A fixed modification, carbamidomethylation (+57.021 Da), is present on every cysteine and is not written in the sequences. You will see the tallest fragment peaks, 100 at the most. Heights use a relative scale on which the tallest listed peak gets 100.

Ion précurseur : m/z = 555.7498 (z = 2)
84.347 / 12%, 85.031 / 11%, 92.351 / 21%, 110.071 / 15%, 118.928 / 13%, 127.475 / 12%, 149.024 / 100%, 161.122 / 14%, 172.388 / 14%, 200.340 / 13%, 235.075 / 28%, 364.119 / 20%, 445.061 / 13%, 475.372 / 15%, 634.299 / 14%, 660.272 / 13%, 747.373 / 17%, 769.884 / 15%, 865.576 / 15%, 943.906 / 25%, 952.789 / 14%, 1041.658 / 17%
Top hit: M(ox)SELNM(ox)TPR
Match confidence: probable, 90%
Modified residues: oxidation on M1 and oxidation on M6 | Theoretical neutral mass: 1109.4845 Da | Precursor mass error: +0.5 ppm | Backbone bonds with an ion: 3 of 8 | Protein's organism: Helicobacter pylori | Neutral mass: 1109.485 Da
Interpreted peaks:
b2: 235.075
b3: 364.119
y5: 634.299
y6: 747.373

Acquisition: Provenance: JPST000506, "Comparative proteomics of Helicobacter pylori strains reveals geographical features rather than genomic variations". Experimental condition: organism: Helicobacter pylori. enzyme=trypsin.